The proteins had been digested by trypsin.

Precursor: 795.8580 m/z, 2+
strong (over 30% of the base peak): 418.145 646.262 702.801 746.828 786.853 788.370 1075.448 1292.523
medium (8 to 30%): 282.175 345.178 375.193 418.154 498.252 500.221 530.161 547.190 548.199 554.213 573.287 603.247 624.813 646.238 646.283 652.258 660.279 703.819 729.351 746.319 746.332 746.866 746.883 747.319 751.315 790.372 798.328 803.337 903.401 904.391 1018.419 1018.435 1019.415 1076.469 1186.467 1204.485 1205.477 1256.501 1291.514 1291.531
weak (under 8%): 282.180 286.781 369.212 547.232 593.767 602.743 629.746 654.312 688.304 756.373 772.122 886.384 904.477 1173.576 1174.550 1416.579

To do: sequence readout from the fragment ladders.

Precursor m/z 795.8580, charge 2+, neutral mass 1589.701 Da.

Reading the y ions from the C-terminus, with water plus a proton (19.018) as the start:
y ion 418.145: +399.127 = a stretch that the mass alone does not identify
y ion 547.190: +129.045 = E
y ion 660.279: +113.089 = L/I
y ion 788.370: +128.091 = K
y ion 903.401: +115.031 = D
y ion 1018.419: +115.018 = D
y ion 1075.448: +57.029 = G
y ion 1204.485: +129.037 = E
y ion 1291.514: +87.029 = S
Interval from the last y ion to the full peptide (MH+): 299.19 = a stretch that the mass alone does not identify

b ladder as read from the N-terminus, with a proton (1.007) as the base:
b ion 573.287: +572.280 = a stretch that the mass alone does not identify
b ion 688.304: +115.017 = D
b ion 803.337: +115.033 = D
b ion 1173.576: +370.239 = a stretch that the mass alone does not identify
Going from the last b ion to the whole peptide (MH+ minus water): 399.12 = a stretch that the mass alone does not identify

Together the steps give <299.19>SEGDDKLE<399.127>, with each open stretch written as its mass. Mass does not tell L from I, so L stands for either.

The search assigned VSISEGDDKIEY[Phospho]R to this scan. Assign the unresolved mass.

299.19: VSI, 299.185 by calculation
399.127: Y[Phospho]R, 399.131 by calculation
Total: 1589.697 Da calculated, 1589.701 Da from the precursor.

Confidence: secure
Assignments: {"282.180": "b3-H2O", "369.212": "b4-H2O", "418.145": "y2", "498.252": "b5-H2O", "530.161": "y3-NH3", "547.190": "y3", "573.287": "b6", "602.743": "y9 2+", "603.247": "y9 2+ iso1", "646.262": "y10 2+", "660.279": "y4", "688.304": "b7", "702.801": "y11 2+", "746.319": "y12 2+", "746.866": "precursor-H3PO4 2+", "786.853": "precursor-H2O 2+", "788.370": "y5", "803.337": "b8", "886.384": "y6-NH3", "903.401": "y6", "1018.419": "y7", "1019.415": "y7 iso1", "1075.448": "y8", "1173.576": "b11", "1186.467": "y9-H2O", "1204.485": "y9", "1291.514": "y10", "1416.579": "b12"}